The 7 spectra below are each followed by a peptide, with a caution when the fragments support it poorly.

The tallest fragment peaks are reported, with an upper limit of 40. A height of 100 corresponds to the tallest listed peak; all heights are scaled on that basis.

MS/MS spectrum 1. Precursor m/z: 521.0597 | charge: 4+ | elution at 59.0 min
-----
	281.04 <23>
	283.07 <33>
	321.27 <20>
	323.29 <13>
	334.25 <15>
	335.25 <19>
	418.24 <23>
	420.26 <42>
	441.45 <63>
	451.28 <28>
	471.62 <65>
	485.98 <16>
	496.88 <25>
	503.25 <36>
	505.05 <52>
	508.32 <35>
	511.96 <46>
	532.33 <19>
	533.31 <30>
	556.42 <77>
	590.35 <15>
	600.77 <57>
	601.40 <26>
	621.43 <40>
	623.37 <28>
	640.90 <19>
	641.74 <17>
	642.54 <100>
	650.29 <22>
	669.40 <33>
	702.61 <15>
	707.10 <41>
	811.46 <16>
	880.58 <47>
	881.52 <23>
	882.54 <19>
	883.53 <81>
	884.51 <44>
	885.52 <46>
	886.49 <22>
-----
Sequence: (tmtpro)-MSSGIHVALVTGGNK(tmtpro) with an M+2 precursor (0.45) / (tmtpro)-QVLSRVNTLEEGK(tmtpro) (0.05) / another sequence or form (0.50)
More than one sequence is compatible with the scan.
What each peak is, taking the likeliest candidate: 451.28 [y1]; 496.88 [y7²⁺]; 532.33 [y8²⁺]; 707.10 [y11²⁺]; 600.77 [b9²⁺]; 650.29 [y10²⁺ or b10²⁺]

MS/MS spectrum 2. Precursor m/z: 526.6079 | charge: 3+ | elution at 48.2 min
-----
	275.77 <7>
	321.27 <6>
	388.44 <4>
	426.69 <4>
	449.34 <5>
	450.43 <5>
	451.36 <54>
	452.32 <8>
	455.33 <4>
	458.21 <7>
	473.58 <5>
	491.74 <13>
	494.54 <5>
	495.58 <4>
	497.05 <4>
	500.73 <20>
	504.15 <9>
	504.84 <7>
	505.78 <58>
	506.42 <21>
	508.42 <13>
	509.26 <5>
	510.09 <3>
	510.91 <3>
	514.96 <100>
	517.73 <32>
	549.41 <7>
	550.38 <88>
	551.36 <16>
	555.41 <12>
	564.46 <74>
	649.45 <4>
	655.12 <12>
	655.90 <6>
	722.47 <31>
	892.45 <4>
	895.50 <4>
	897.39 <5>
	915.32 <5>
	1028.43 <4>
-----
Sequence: C(cam)HQC(cam)VETIVK(tmtpro) (0.45) / another sequence or form (0.55)
What each peak is: 451.36 [y1]; 550.38 [y2]; 275.77 [y2²⁺]; 497.05 [y6²⁺]; 915.32 [b7]; 458.21 [b7²⁺]; 1028.43 [b8]; 514.96 [b8²⁺]; 564.46 [b9²⁺]; 897.39 [b7-H2O]; 505.78 [b8-H2O²⁺]; 555.41 [b9-H2O²⁺]; 452.32 [y1 M+1]; 551.36 [y2 M+1]

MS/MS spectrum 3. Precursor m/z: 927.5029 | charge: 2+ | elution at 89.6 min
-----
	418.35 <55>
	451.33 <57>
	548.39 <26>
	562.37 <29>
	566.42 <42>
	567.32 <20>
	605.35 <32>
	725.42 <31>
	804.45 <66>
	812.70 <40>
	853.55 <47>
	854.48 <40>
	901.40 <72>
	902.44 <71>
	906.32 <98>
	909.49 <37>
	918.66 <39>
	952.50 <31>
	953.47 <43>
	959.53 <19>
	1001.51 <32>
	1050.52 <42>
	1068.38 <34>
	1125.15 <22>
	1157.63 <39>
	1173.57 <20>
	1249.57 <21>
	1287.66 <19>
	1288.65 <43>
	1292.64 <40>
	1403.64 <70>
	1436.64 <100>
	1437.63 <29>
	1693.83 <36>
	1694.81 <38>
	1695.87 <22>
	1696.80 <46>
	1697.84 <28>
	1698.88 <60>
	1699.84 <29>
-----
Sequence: (tmtpro)-SGIYQVGYDDK(tmtpro) with an M+1 precursor (0.75) / (tmtpro)-SGIYQ(deam)VGYDDK(tmtpro) (0.20)
Either deamidation, or the instrument picked a heavier isotope.
What each peak is, taking the likeliest candidate: 451.33 [y1]; 566.42 [y2]; 901.40 [y5]; 562.37 [b3]; 725.42 [b4]; 853.55 [b5]; 952.50 [b6]; 1287.66 [b9]; 548.39 [y2-H2O]; 567.32 [y2 M+1]

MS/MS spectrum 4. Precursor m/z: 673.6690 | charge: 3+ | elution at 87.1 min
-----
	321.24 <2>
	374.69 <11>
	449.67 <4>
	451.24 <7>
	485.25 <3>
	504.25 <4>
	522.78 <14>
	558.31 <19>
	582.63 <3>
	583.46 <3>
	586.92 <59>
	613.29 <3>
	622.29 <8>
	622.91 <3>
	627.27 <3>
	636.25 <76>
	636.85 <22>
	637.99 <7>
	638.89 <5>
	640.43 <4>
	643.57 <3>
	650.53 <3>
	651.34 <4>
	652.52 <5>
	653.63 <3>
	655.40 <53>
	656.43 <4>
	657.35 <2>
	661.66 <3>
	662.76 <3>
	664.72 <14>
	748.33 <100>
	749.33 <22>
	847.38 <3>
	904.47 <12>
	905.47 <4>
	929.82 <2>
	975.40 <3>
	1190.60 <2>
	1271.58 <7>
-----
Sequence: (tmtpro)-AYETM(ox)AGAGVPFSANGR (0.90)
What each peak is: 504.25 [y5]; 651.34 [y6]; 748.33 [y7]; 374.69 [y7²⁺]; 847.38 [y8]; 904.47 [y9]; 975.40 [y10]; 522.78 [b7²⁺]; 558.31 [b8²⁺]; 586.92 [b9²⁺]; 1271.58 [b10]; 636.25 [b10²⁺]; 627.27 [b10-H2O²⁺]; 640.43 [a3]; 749.33 [y7 M+1]; 905.47 [y9 M+1]

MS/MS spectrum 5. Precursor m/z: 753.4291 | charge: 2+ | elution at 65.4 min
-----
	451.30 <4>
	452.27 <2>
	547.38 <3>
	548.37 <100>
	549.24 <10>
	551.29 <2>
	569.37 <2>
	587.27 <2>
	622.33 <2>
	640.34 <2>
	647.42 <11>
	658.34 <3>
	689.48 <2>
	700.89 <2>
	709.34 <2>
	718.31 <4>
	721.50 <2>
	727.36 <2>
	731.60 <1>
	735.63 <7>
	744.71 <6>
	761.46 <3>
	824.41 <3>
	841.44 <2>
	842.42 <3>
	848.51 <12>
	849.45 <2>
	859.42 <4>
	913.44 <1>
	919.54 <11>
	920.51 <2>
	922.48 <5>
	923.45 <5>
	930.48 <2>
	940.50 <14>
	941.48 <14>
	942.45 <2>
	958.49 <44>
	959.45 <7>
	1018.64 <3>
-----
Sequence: LGSTEVASNVPK(tmtpro) (0.99)
What each peak is: 451.30 [y1]; 548.37 [y2]; 647.42 [y3]; 761.46 [y4]; 848.51 [y5]; 919.54 [y6]; 1018.64 [y7]; 587.27 [b6]; 658.34 [b7]; 859.42 [b9]; 958.49 [b10]; 569.37 [b6-H2O]; 640.34 [b7-H2O]; 727.36 [b8-H2O]; 841.44 [b9-H2O]; 842.42 [b9-NH3]; 940.50 [b10-H2O]; 941.48 [b10-NH3]; 549.24 [y2 M+1]; 849.45 [y5 M+1]; 920.51 [y6 M+1]; 942.45 [b10-NH3 M+1]; 959.45 [b10 M+1]

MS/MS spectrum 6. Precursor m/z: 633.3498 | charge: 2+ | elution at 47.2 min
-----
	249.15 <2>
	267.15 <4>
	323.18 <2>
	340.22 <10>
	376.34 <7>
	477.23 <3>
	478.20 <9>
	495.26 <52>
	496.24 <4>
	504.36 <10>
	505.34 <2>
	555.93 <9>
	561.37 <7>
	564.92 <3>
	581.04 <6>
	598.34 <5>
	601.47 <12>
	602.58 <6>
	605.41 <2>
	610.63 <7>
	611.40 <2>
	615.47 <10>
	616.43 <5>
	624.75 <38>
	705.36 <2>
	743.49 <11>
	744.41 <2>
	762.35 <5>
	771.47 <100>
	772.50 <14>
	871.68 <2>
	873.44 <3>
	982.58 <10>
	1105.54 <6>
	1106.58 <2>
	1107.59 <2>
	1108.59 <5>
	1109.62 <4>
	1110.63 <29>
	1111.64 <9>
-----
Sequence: (tmtpro)-AQGPLPNQH (0.99)
What each peak is: 495.26 [y4]; 705.36 [y6]; 762.35 [y7]; 376.34 [b1]; 504.36 [b2]; 561.37 [b3]; 771.47 [b5]; 982.58 [b7]; 1110.63 [b8]; 267.15 [y2-NH3]; 477.23 [y4-H2O]; 478.20 [y4-NH3]; 873.44 [y8-NH3]; 743.49 [a5]; 624.75 [p-H2O²⁺]; 496.24 [y4 M+1]; 505.34 [b2 M+1]; 772.50 [b5 M+1]; 1111.64 [b8 M+1]

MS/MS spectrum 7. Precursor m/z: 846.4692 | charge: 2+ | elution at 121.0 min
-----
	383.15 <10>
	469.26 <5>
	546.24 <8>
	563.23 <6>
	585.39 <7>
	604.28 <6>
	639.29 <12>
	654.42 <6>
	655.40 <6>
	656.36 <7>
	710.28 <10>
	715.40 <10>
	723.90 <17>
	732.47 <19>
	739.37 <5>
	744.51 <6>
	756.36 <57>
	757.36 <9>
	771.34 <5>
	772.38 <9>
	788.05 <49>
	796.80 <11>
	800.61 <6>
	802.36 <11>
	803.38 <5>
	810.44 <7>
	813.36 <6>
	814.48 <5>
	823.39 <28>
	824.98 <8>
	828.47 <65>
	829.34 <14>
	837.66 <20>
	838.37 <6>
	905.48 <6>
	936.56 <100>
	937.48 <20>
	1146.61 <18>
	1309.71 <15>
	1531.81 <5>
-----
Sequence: (tmtpro)-EEFLIPIYHQV (0.99)
What each peak is: 383.15 [y3]; 546.24 [y4]; 756.36 [y6]; 563.23 [b2]; 710.28 [b3]; 823.39 [b4]; 936.56 [b5]; 1146.61 [b7]; 1309.71 [b8]; 723.90 [b9²⁺]; 788.05 [b10²⁺]; 739.37 [y6-NH3]; 837.66 [p-H2O²⁺]; 757.36 [y6 M+1]; 937.48 [b5 M+1]

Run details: The biological source of the sample is Homo sapiens. Experimental condition: strain: HEK293; material: streptavidin pulldown of cell lysate; extract: biotinylated proteins (BASU proximity labelling, streptavidin enrichment); mixed conditions: ZIKV sfRNA-BoxB or control RNA motif, Zika virus or mock infection. Protein cleavage by trypsin. The mass spectrometer used was Q Exactive HF, with CID as the fragmentation method. Fragment tolerance: 0.5 m/z.